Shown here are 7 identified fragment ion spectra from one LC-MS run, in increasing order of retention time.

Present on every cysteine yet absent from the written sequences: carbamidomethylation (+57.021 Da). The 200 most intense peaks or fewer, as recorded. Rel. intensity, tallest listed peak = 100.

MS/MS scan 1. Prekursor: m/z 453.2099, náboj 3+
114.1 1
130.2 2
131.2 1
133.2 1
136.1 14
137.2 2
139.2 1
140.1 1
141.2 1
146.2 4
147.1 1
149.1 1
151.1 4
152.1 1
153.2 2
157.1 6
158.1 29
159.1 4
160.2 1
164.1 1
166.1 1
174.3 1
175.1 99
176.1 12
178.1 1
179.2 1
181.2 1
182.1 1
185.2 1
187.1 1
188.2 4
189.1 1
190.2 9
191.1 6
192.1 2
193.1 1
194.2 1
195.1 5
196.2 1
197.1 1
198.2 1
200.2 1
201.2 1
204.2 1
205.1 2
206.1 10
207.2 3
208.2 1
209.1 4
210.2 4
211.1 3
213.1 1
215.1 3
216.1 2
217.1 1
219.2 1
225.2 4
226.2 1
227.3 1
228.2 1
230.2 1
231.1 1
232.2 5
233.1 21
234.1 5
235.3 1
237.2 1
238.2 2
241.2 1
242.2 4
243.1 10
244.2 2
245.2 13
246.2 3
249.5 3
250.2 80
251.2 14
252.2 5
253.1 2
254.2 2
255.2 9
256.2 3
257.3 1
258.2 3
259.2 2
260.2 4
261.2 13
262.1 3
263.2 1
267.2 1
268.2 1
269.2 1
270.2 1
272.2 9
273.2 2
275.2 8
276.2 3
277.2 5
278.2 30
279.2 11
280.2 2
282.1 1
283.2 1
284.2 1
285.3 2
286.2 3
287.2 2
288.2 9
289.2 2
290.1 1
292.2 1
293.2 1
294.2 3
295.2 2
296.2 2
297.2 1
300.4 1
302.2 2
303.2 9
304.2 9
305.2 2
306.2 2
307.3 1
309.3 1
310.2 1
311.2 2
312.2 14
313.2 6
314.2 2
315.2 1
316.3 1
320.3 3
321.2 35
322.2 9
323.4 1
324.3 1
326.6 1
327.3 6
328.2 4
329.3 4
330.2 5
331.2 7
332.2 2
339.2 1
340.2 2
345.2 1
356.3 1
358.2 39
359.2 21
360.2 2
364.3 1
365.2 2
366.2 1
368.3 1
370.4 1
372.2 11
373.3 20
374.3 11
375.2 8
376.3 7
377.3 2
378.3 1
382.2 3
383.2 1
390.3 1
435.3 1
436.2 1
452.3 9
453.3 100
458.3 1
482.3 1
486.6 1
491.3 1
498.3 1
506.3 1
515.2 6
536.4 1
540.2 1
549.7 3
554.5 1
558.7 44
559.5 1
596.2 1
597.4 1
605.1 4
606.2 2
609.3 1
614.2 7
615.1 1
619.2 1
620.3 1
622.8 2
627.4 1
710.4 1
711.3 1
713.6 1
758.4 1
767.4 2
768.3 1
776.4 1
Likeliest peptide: LQSGGDGHDIACK
Probability correct: 0.90
Mods: only the fixed ones
Chemical formula: C54H88N18O21S
Calculated mass: 1356.6092 Da
Taxon: Bdellovibrio bacteriovorus
Annotation: 558.7 -> y11^2+, 358.2 -> a4, 312.2 -> b3-17, 372.2 -> y6^2+, 242.2 -> b2

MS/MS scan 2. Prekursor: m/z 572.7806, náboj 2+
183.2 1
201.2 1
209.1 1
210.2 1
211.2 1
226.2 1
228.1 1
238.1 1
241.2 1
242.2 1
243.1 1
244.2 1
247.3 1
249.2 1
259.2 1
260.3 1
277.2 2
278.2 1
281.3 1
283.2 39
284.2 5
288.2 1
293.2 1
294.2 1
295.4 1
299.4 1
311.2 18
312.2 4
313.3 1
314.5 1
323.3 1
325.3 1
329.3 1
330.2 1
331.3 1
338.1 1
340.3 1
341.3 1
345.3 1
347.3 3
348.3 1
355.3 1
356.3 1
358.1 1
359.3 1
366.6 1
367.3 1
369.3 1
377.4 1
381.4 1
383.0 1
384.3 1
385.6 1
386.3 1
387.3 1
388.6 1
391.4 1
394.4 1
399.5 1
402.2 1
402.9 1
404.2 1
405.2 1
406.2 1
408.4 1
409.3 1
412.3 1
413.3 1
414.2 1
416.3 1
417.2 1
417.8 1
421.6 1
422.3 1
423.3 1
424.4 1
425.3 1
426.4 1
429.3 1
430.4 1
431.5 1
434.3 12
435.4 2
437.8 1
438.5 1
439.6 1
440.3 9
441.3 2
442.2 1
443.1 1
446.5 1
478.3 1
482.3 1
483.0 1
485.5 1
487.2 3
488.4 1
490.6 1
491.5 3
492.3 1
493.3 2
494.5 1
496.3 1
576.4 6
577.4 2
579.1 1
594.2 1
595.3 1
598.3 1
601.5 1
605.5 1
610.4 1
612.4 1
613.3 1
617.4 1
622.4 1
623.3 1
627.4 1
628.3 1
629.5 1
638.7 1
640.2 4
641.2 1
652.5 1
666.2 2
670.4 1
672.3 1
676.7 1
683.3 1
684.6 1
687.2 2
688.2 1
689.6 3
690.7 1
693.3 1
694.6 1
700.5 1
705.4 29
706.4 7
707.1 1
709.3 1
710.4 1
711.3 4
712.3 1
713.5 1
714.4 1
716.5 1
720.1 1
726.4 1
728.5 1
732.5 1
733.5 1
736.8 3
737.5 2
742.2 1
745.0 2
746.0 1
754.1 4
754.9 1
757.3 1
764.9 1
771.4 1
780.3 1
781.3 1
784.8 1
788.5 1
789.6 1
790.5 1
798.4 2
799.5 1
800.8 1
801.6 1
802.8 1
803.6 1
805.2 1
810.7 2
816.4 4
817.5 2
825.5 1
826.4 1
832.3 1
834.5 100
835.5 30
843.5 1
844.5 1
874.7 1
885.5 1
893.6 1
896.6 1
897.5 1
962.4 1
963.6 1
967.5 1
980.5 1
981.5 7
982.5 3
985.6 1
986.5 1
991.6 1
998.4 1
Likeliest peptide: YFEEAASSLK
Probability correct: 0.99
Mods: none
Chemical formula: C52H77N11O18
Calculated mass: 1143.5448 Da
Taxon: Bdellovibrio bacteriovorus
Annotation: 834.5 -> y8, 283.2 -> a2, 835.5 -> y8 M+1, 705.4 -> y7, 311.2 -> b2, 434.3 -> y4, 440.3 -> b3, 706.4 -> y7 M+1, 981.5 -> y9, 576.4 -> y6, 816.4 -> y8-18, 711.3 -> b6, 640.2 -> b5, 347.3 -> y3, 491.5 -> y9^2+, 982.5 -> y9 M+1, 798.4 -> b7, 441.3 -> b3 M+1, 435.4 -> y4 M+1, 577.4 -> y6 M+1, 641.2 -> b5 M+1, 712.3 -> b6 M+1, 799.5 -> b7 M+1

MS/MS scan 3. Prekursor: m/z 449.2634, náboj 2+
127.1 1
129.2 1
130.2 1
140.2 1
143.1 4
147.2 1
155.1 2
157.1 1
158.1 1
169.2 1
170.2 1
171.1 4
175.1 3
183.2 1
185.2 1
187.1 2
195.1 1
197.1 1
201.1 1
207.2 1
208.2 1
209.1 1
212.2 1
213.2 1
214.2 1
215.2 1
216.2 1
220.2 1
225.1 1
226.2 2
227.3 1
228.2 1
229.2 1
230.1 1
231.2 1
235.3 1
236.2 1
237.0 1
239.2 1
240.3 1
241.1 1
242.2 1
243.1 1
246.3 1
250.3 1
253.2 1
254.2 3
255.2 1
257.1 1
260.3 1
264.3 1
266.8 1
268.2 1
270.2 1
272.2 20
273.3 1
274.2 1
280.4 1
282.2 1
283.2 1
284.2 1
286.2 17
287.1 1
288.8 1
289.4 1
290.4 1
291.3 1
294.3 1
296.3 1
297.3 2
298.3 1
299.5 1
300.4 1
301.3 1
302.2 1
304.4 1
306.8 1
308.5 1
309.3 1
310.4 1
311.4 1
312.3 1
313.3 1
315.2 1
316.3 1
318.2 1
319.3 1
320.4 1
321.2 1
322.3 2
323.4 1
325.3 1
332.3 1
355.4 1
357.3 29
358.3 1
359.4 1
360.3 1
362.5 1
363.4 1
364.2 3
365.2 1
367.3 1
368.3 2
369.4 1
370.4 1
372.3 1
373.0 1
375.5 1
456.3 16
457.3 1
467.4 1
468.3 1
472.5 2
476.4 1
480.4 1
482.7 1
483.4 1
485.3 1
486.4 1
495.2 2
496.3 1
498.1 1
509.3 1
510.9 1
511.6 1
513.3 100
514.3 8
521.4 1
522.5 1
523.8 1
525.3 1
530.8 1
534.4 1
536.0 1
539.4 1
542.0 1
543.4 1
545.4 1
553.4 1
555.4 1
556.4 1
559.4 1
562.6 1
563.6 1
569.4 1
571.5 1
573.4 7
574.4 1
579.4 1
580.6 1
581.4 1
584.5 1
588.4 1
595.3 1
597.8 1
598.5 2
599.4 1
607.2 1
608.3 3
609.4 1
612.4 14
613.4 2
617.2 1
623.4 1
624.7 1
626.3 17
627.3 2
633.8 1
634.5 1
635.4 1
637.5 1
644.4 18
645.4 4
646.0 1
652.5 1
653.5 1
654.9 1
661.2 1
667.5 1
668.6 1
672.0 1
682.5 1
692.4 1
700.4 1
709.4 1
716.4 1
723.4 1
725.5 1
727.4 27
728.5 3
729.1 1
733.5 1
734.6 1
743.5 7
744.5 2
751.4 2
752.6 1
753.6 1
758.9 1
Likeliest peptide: GIDVGAIPR
Probability correct: 0.99
Mods: none
Chemical formula: C39H68N12O12
Calculated mass: 896.5080 Da
Taxon: Bdellovibrio bacteriovorus
Annotation: 513.3 -> y5, 357.3 -> a4, 727.4 -> y7, 272.2 -> y2, 286.2 -> b3, 626.3 -> b7, 456.3 -> y4, 612.4 -> y6, 514.3 -> y5 M+1, 171.1 -> b2, 143.1 -> a2, 364.2 -> y7^2+, 254.2 -> y2-18, 728.5 -> y7 M+1, 175.1 -> y1, 608.3 -> b7-18, 627.3 -> b7 M+1, 495.2 -> b6-18, 613.4 -> y6 M+1, 457.3 -> y4 M+1, 609.4 -> b7-18 M+1, 496.3 -> b6-18 M+1

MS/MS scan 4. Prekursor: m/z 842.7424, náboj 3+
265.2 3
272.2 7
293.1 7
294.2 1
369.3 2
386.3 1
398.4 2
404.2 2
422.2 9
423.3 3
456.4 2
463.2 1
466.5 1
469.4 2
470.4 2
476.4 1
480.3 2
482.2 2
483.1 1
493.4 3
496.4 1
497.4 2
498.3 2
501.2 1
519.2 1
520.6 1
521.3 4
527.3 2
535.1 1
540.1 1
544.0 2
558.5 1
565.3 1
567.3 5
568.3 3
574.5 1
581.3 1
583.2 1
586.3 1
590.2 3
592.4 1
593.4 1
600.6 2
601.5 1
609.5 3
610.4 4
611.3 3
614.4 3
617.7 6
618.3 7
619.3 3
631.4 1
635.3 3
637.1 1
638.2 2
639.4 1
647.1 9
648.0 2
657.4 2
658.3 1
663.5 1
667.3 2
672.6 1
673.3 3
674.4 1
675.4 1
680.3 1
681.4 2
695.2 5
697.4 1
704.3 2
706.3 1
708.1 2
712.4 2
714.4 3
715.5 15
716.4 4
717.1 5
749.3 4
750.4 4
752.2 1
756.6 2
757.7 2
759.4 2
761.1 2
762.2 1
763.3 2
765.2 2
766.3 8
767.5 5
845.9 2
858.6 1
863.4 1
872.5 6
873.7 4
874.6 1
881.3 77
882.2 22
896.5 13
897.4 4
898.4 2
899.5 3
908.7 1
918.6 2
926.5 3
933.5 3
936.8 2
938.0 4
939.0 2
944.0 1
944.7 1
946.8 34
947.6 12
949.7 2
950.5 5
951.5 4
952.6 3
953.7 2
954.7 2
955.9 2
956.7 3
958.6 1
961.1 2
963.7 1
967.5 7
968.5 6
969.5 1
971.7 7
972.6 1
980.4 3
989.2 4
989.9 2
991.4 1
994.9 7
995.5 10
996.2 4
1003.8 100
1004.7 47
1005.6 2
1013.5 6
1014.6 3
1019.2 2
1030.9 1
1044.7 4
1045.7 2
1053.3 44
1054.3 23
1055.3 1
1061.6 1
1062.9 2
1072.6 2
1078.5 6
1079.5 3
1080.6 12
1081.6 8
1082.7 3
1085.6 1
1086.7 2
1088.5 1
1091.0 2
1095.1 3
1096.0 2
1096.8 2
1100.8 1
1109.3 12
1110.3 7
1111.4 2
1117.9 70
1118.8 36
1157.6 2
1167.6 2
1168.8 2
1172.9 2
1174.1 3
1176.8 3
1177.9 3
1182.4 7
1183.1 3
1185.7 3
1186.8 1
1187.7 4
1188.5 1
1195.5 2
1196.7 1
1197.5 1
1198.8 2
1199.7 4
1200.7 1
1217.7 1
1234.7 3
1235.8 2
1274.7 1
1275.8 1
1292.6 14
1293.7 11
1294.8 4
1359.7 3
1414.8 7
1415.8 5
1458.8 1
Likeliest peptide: YEEVNMALQRPDIASNQTQYR
Probability correct: 0.99
Mods: none
Chemical formula: C107H168N32O37S
Calculated mass: 2525.1969 Da
Taxon: Bdellovibrio bacteriovorus
Annotation: 1003.8 -> y17^2+, 881.3 -> y15^2+, 1117.9 -> y19^2+, 1053.3 -> y18^2+, 946.8 -> y16^2+, 1292.6 -> y11, 896.5 -> y7, 1080.6 -> y9, 1109.3 -> y19-17^2+, 1293.7 -> y11 M+1, 422.2 -> b3, 647.1 -> y11^2+, 1081.6 -> y9 M+1, 766.3 -> b6, 293.1 -> b2, 967.5 -> y8, 1078.5 -> b9, 567.3 -> y4, 767.5 -> b6 M+1, 521.3 -> b4, 897.4 -> y7 M+1, 1234.7 -> b10, 1079.5 -> b9 M+1, 423.3 -> b3 M+1, 1095.1 -> b19^2+, 265.2 -> a2, 980.4 -> b17^2+, 635.3 -> b5, 1195.5 -> y10, 1235.8 -> b10 M+1, 1196.7 -> y10 M+1

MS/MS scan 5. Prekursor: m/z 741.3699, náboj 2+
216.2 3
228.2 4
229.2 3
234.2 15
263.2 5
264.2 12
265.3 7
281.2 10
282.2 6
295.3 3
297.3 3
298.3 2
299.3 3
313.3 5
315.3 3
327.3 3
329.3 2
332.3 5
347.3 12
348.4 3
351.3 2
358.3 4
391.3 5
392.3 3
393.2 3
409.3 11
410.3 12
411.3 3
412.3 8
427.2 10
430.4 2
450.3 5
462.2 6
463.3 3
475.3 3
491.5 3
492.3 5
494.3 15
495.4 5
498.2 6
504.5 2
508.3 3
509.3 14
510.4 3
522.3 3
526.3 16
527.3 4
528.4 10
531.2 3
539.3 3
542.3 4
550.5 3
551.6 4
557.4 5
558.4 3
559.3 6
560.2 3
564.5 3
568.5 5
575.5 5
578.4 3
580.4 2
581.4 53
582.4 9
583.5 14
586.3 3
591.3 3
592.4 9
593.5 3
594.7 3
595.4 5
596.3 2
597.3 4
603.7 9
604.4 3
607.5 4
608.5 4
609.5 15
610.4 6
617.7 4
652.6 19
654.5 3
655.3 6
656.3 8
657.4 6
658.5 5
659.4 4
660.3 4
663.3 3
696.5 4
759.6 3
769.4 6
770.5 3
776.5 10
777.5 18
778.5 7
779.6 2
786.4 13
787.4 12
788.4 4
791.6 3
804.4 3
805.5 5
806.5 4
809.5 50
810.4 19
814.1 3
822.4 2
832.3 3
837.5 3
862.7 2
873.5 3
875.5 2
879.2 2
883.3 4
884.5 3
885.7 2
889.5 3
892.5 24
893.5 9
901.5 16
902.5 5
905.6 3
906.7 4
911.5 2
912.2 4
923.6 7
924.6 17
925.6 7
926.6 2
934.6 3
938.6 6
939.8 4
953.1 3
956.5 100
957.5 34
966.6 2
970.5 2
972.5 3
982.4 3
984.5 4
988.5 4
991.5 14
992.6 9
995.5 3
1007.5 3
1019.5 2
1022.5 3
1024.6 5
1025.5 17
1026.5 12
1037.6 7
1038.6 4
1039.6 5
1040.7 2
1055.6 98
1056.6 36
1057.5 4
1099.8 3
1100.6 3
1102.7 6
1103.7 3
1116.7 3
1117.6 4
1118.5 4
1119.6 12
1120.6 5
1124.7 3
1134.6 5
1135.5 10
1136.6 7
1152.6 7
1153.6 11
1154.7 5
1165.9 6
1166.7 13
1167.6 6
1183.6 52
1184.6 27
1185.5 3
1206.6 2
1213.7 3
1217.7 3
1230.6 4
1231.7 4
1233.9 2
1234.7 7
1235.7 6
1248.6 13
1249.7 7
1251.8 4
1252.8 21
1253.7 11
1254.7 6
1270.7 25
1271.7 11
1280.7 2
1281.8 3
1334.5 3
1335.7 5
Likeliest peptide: NPSQVM[Oxidation]LDSFISK
Probability correct: 0.99
Mods: oxidation on M6
Chemical formula: C64H104N16O22S
Calculated mass: 1480.7232 Da
Taxon: Bdellovibrio bacteriovorus
Annotation: 956.5 -> y8, 1055.6 -> y9, 581.4 -> y5, 1183.6 -> y10, 809.5 -> y7, 1056.6 -> y9 M+1, 957.5 -> y8 M+1, 1184.6 -> y10 M+1, 1270.7 -> y11, 810.4 -> y7 M+1, 901.5 -> b8, 526.3 -> b5, 494.3 -> y4, 234.2 -> y2, 583.5 -> y10-18^2+, 509.3 -> b5-17, 786.4 -> b7, 1248.6 -> b11, 410.3 -> b4-17, 347.3 -> y3, 409.3 -> b4-18, 1271.7 -> y11 M+1, 427.2 -> b4, 1135.5 -> b10, 281.2 -> b3-18, 528.4 -> y9^2+, 592.4 -> y10^2+, 582.4 -> y5 M+1, 656.3 -> b6-17, 1136.6 -> b10 M+1, 1249.7 -> b11 M+1, 655.3 -> b6-18, 769.4 -> b7-17, 1335.7 -> b12, 902.5 -> b8 M+1, 495.4 -> y4 M+1, 1230.6 -> b11-18, 527.3 -> b5 M+1, 988.5 -> b9, 510.4 -> b5-17 M+1, 411.3 -> b4-17 M+1, 508.3 -> b5-18, 770.5 -> b7-17 M+1, 970.5 -> b9-18

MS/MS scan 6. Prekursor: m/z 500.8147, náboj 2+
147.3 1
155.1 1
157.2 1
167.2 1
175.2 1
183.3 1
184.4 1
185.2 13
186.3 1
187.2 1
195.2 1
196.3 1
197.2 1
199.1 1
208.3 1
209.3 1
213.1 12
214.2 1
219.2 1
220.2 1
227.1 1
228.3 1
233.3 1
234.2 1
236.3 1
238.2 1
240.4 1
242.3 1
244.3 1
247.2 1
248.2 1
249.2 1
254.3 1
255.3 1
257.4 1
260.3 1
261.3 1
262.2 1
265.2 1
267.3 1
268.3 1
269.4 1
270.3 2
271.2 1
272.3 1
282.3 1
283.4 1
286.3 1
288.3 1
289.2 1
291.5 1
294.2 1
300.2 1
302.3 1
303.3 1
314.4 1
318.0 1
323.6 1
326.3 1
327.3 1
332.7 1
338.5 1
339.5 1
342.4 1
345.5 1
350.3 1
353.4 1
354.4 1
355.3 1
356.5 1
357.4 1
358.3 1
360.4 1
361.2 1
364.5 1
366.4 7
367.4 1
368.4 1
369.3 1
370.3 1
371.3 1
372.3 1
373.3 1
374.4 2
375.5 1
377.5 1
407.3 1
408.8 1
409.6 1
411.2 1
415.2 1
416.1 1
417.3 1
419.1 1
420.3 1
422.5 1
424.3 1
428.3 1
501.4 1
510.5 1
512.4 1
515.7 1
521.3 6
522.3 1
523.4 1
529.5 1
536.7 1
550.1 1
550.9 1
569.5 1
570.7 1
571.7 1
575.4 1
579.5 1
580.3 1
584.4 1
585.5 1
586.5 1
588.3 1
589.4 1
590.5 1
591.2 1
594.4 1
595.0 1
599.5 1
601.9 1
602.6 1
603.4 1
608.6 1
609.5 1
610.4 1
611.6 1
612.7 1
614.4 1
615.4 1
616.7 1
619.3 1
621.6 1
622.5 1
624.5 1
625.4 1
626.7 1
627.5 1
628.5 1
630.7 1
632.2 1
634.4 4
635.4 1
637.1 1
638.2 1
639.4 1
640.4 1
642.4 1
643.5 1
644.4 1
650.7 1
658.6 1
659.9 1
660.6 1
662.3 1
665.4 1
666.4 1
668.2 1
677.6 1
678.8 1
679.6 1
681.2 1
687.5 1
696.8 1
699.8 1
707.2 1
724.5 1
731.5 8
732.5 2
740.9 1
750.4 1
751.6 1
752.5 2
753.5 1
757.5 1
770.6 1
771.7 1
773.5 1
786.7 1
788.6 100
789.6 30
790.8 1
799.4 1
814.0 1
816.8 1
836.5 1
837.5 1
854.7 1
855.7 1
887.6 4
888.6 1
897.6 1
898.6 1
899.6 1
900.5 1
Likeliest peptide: IVGPLFNIK
Probability correct: 0.99
Mods: none
Chemical formula: C49H81N11O11
Calculated mass: 999.6117 Da
Taxon: Bdellovibrio bacteriovorus
Annotation: 788.6 -> y7, 789.6 -> y7 M+1, 185.2 -> a2, 213.1 -> b2, 731.5 -> y6, 366.4 -> y6^2+, 521.3 -> y4, 887.6 -> y8, 634.4 -> y5, 270.3 -> b3, 732.5 -> y6 M+1, 888.6 -> y8 M+1, 522.3 -> y4 M+1, 635.4 -> y5 M+1

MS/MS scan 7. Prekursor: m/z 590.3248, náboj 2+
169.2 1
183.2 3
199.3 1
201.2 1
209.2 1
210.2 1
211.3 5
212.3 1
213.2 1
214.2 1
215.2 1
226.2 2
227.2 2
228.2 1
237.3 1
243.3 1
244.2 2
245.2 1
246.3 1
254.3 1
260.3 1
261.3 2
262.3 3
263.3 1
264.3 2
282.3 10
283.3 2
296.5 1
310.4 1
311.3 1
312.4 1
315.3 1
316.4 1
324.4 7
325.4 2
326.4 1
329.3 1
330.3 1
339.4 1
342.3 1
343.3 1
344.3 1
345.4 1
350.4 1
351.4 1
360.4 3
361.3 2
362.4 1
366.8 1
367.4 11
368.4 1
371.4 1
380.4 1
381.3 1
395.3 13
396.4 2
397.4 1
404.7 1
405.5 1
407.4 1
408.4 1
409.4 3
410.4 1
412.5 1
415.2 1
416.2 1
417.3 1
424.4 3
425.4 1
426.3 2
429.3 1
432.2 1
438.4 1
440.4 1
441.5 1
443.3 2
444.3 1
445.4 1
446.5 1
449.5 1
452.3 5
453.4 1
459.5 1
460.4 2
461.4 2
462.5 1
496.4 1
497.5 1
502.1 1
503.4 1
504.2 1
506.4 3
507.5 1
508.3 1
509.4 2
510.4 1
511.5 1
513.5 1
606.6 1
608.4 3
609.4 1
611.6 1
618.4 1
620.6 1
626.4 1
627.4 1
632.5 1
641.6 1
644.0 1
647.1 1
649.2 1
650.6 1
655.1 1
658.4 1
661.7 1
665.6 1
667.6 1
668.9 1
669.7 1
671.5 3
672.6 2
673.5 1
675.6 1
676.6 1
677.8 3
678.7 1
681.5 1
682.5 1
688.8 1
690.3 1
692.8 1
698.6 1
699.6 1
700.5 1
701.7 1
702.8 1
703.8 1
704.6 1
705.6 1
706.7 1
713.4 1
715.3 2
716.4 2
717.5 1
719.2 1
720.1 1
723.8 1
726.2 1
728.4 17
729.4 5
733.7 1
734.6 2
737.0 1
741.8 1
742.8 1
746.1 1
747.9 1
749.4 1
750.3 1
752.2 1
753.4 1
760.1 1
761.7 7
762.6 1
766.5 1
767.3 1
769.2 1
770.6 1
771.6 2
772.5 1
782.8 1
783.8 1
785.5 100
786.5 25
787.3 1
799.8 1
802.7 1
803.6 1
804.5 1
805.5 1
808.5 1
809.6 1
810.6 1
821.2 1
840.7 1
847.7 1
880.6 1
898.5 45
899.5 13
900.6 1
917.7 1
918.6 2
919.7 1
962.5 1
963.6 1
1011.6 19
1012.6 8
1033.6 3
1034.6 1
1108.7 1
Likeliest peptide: APLLGGVYFDK
Probability correct: 0.99
Mods: none
Chemical formula: C57H86N12O15
Calculated mass: 1178.6336 Da
Taxon: Bdellovibrio bacteriovorus
Annotation: 785.5 -> y7, 898.5 -> y8, 786.5 -> y7 M+1, 1011.6 -> y9, 728.4 -> y6, 395.3 -> b4, 899.5 -> y8 M+1, 367.4 -> a4, 282.3 -> b3, 1012.6 -> y9 M+1, 729.4 -> y6 M+1, 452.3 -> b5, 262.3 -> y2, 409.4 -> y3, 608.4 -> b7, 1033.6 -> b10, 424.4 -> a5, 506.4 -> y9^2+, 671.5 -> y5, 509.4 -> b6, 396.4 -> b4 M+1, 918.6 -> b9, 771.6 -> b8, 1034.6 -> b10 M+1, 453.4 -> b5 M+1, 609.4 -> b7 M+1, 919.7 -> b9 M+1, 410.4 -> y3 M+1, 772.5 -> b8 M+1

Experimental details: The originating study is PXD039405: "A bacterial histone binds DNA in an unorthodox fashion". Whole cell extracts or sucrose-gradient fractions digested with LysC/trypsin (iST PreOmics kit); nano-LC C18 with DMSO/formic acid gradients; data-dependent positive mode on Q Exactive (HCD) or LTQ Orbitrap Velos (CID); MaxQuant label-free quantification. Recorded for this sample: organism: Bdellovibrio bacteriovorus; material: cells; extract: sucrose gradient top fraction (soluble cytosolic proteins); method: LTQ Orbitrap Velos, CID, 120 min stepped gradient. The enzyme used for digestion was trypsin. These are CID spectra. Low-resolution MS/MS; allow 0.5 m/z on fragment masses.